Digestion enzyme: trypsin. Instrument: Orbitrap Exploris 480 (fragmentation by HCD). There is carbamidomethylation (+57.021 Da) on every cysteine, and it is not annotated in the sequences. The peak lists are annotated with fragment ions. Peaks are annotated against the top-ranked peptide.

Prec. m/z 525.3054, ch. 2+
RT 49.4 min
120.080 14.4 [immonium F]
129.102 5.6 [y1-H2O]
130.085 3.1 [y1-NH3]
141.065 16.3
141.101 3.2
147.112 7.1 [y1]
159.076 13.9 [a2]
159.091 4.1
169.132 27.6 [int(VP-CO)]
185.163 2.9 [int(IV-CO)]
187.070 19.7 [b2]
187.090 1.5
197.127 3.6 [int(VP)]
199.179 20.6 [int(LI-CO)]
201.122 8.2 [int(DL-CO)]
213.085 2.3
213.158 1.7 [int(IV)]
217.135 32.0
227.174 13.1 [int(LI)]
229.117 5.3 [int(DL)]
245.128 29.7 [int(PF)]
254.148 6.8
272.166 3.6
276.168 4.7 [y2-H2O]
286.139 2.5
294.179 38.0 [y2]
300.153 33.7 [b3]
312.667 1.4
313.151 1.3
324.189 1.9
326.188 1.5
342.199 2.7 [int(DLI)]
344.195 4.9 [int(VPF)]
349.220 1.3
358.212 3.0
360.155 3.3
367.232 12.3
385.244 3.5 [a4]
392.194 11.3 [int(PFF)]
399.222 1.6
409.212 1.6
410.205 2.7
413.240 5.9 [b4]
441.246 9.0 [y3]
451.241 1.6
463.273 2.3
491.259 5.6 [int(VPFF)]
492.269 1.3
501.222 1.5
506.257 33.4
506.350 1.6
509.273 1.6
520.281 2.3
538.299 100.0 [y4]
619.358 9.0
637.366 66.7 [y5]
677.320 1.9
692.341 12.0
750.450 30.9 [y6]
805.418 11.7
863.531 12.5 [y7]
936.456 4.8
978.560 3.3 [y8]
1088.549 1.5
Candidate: ADLIVPFFK
Certainty: 0.99
Alternative assignments: none found
Mods: none
Molecular formula: C53H80N10O12
Theoretical neutral mass: 1048.5957 Da
Precursor mass error: +0.5 ppm
Explained intensity: 73%
Bonds covered: 8 of 8
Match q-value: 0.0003
Order taken from the database: none